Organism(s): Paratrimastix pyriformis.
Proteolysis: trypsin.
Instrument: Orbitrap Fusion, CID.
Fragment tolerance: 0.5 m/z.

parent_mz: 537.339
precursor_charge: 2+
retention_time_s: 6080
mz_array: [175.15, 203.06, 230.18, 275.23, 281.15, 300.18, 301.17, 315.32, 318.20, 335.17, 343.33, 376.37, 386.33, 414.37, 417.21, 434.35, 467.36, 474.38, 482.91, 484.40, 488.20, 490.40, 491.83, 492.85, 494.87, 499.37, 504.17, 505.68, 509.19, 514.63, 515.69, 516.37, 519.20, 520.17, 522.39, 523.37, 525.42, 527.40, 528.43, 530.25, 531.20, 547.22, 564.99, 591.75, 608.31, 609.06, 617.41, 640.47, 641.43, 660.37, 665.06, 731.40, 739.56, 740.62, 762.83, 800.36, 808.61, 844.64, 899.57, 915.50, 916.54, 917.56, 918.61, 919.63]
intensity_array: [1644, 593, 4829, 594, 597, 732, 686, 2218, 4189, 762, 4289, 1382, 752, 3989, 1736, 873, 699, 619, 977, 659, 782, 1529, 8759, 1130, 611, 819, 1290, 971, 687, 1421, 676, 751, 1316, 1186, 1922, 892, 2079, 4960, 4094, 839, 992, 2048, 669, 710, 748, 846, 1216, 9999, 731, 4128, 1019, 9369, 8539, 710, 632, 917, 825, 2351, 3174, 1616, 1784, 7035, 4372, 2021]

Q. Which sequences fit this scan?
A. (tmt)-LAILVC(cam)R - confident

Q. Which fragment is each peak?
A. 175.15 = y1; 335.17 = y2; 434.35 = y3; 547.22 = y4; 660.37 = y5; 731.40 = y6; 343.33 = b1; 414.37 = b2; 527.40 = b3; 640.47 = b4; 739.56 = b5; 899.57 = b6; 417.21 = y3-NH3; 530.25 = y4-NH3; 315.32 = a1; 386.33 = a2; 499.37 = a3; 641.43 = b4 M+1; 740.62 = b5 M+1

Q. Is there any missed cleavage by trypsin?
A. No.

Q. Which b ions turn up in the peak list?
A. b1, b2, b3, b4, b5 and b6.